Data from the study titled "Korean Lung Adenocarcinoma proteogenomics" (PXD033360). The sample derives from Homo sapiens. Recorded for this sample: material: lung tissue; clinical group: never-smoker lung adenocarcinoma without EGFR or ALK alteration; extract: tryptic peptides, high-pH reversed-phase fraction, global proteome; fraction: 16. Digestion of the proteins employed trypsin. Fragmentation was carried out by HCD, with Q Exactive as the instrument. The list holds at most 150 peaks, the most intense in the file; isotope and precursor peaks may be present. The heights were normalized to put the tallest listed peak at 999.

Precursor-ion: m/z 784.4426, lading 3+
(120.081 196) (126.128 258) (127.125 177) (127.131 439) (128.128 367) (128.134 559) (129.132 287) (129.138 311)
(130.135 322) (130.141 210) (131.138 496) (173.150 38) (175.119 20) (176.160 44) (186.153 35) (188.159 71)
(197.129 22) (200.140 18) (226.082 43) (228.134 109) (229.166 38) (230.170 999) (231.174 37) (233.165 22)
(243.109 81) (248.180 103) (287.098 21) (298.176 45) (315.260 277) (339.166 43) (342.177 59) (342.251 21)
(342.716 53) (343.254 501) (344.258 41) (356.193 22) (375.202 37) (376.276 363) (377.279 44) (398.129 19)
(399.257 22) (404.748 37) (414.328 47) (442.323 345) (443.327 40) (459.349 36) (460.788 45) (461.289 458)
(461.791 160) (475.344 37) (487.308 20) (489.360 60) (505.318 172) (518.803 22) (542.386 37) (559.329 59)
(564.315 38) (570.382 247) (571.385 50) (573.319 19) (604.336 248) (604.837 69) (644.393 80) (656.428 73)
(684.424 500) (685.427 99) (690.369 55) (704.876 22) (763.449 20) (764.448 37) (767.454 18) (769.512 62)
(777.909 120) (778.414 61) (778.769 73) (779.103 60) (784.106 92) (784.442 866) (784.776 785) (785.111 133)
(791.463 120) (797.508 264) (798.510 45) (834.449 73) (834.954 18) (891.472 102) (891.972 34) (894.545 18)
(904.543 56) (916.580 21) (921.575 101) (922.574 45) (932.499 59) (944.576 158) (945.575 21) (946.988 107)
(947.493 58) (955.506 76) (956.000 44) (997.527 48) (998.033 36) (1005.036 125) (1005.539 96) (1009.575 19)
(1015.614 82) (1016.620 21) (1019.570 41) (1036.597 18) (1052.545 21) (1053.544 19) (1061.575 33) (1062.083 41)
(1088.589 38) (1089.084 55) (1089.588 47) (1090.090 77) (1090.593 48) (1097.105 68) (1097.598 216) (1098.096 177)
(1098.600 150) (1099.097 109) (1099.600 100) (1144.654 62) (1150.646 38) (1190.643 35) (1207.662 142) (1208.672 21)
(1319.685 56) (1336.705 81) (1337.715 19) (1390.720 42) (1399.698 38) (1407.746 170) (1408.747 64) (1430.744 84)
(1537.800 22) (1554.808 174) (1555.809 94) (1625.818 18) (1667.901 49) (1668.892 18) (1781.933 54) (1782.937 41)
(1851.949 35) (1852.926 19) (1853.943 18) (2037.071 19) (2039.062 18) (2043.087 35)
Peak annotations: 376.276 y1; 505.318 y2; 404.748 y4²⁺; 921.575 y5; 461.289 y5²⁺; 1036.597 y6; 518.803 y6²⁺; 1150.646 y7; 1207.662 y8; 604.336 y8²⁺; 1336.705 y9; 1407.746 y10; 1554.808 y11; 777.909 y11²⁺; 1667.901 y12; 834.449 y12²⁺; 1781.933 y13; 891.472 y13²⁺; 955.506 y14²⁺; 1005.036 y15²⁺; 343.254 b1; 442.323 b2; 570.382 b3; 684.424 b4; 797.508 b5; 944.576 b6; 1015.614 b7; 1144.654 b8; 1430.744 b11; 487.308 y2-H2O; 644.393 y3-NH3; 791.463 y4-NH3; 904.543 y5-NH3; 1019.570 y6-NH3; 1190.643 y8-NH3; 1319.685 y9-NH3; 1390.720 y10-NH3; 946.988 y14-NH3²⁺; 315.260 a1; 414.328 a2; 542.386 a3; 656.428 a4; 769.512 a5; 916.580 a6; 778.769 precursor-NH3³⁺; 784.442 precursor³⁺; 200.140 VQ-CO internal; 228.134 VQ internal; 243.109 QN internal; 287.098 GND internal; 342.177 VQN internal; 356.193 QNL internal; 375.202 NLF internal; 120.081 immonium F; 230.170 cleaved tag; 126.128 reporter; 127.125 reporter; 127.131 reporter; 128.128 reporter; 128.134 reporter; 129.132 reporter; 129.138 reporter; 130.135 reporter; 130.141 reporter; 131.138 reporter; 231.174 cleaved tag+i; 344.258 b1+i; 377.279 y1+i; 443.327 b2+i; 461.791 y5²⁺+i; 571.385 b3+i; 604.837 y8²⁺+i; 685.427 b4+i; 778.414 y11²⁺+i; 779.103 precursor-NH3³⁺+i; 784.776 precursor³⁺+i; 785.111 precursor³⁺+2i; 798.510 b5+i; 834.954 y12²⁺+i; 891.972 y13²⁺+i; 922.574 y5+i; 945.575 b6+i; 947.493 y14-NH3²⁺+i; 956.000 y14²⁺+i; 1005.539 y15²⁺+i; 1016.620 b7+i; 1208.672 y8+i; 1337.715 y9+i; 1408.747 y10+i; 1555.809 y11+i; 1668.892 y12+i; 1782.937 y13+i
Candidate peptides: {"(+229.16)-LVQNLFAEGNDLFREK(+229.16)": "99%"}
PTMs: a TMT 6/10/11-plex tag on the N-terminus and a TMT 6/10/11-plex tag on K16; Molecular formula: C101[13C]8H173N25[15N]2O30; Calculated mass: 2350.3051 Da; Error: +0.4 ppm; Backbone bonds with an ion: 14 of 15; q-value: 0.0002; Protein match: Zinc finger CCCH domain-containing protein 7B (ZC3H7B, Q9UGR2); Residues: 35-50; Species: Homo sapiens; Neutral mass: 2350.306 Da; Residues whose order the peaks leave open: F13-R14